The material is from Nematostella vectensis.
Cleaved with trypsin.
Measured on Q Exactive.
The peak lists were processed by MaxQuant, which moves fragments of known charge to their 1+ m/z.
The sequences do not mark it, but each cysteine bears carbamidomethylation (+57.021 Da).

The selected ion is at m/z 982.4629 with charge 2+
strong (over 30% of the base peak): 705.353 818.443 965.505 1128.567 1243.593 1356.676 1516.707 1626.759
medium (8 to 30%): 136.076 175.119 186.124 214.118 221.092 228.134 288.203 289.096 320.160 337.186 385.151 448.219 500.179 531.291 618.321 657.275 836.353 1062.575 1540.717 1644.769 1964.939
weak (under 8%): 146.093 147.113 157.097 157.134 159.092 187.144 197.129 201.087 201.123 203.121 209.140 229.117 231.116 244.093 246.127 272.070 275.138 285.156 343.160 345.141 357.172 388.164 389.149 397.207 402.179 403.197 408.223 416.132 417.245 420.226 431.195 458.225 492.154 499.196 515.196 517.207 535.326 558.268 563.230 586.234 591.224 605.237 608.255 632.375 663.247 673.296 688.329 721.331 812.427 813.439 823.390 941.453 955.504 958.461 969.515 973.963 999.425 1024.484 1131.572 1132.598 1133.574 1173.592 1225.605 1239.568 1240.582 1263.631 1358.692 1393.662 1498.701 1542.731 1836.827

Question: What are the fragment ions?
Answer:
m/z 136.076: immonium Y
m/z 157.097: int. GV
m/z 175.119: y1+
m/z 201.123: int. LS
m/z 221.092: b2+
m/z 228.134: int. VQ
m/z 229.117: int. LD
m/z 244.093: int. NE
m/z 285.156: int. GVQ
m/z 288.203: y2+
m/z 289.096: int. QC
m/z 320.160: b3+
m/z 388.164: int. VQC
m/z 389.149: int. CLD
m/z 402.179: int. QCL
m/z 417.245: y3+
m/z 420.226: a4+
m/z 431.195: b4-NH3+
m/z 448.219: b4+
m/z 517.207: int. QCLD
m/z 531.291: y4+
m/z 591.224: b5-NH3+
m/z 608.255: b5+
m/z 618.321: y5+
m/z 688.329: y6-NH3+
m/z 705.353: y6+
m/z 721.331: b6+
m/z 818.443: y7+
m/z 836.353: b7+
m/z 965.505: y8+
m/z 999.425: b8+
m/z 1128.567: y9+
m/z 1243.593: y10+
m/z 1356.676: y11+
m/z 1498.701: y12-H2O+
m/z 1516.707: y12+
m/z 1626.759: y13-H2O+
m/z 1644.769: y13+

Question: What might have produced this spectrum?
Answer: YGVQCLDYFLSSNELR [0.99]